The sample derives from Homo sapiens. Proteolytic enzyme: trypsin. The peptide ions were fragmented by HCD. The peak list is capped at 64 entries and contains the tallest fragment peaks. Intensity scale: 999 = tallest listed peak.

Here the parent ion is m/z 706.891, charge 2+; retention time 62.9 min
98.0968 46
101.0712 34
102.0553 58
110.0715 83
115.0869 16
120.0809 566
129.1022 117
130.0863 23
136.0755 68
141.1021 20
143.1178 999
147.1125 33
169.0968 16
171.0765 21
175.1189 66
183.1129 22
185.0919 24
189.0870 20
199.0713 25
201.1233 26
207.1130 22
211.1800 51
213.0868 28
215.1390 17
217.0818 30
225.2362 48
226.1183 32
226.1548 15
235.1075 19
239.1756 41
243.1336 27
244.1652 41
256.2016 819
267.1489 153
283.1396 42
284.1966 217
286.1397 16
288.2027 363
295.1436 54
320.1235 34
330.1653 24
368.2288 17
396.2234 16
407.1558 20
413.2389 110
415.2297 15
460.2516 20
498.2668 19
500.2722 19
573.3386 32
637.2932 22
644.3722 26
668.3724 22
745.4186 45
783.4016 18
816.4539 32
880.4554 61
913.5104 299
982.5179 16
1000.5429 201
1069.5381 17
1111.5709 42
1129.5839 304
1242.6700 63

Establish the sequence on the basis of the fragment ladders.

Precursor record: m/z 706.891 | charge 2+ | neutral mass 1411.767 Da.

Stepping through the y ions from the C-terminus, beginning from water plus a proton (19.018):
y1 175.1189: +156.1011 = R
y2 288.2027: +113.0838 = L/I
y4 460.2516: +172.0489 = a gap, perhaps D + G
y5 573.3386: +113.0870 = L/I
y6 644.3722: +71.0336 = A
y7 745.4186: +101.0464 = T
y8 816.4539: +71.0353 = A
y9 913.5104: +97.0565 = P
y10 1000.5429: +87.0325 = S
y11 1129.5839: +129.0410 = E
y12 1242.6700: +113.0861 = L/I
Between the last y ion and the whole peptide (MH+): 170.10 = L/I with the terminal +57.02

Start at 1.007 (a proton) and follow the b series from the N-terminus:
b? 284.1966: +283.1893 = a gap (residues unknown)
b? 413.2389: +129.0423 = E
b? 500.2722: +87.0333 = S

Putting the steps together: [Carbamidomethyl]-LLESPATAL[172.0489 Da]LR. This is not a full sequence. L = Leu or Ile.

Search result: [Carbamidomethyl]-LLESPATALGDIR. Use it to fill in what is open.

The gap of 172.0489 is GD, calculated 172.048.
The whole peptide comes to 1411.767 Da, against 1411.767 measured.

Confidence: 0.85
Fragment matches: 175.1189 y1; 288.2027 y2; 460.2516 y4; 573.3386 y5; 644.3722 y6; 745.4186 y7; 816.4539 y8; 913.5104 y9; 1000.5429 y10; 1129.5839 y11; 1242.6700 y12; 284.1966 b2; 413.2389 b3; 500.2722 b4; 1111.5709 y11-H2O; 143.1178 a1; 256.2016 a2; 141.1021 internal PA-CO; 169.0968 internal PA; 185.0919 internal SP; 189.0870 internal ES-CO; 199.0713 internal ES-H2O; 215.1390 internal LE-CO; 217.0818 internal ES; 243.1336 internal LE; 286.1397 internal LGD; 330.1653 internal LES; 102.0553 imm. E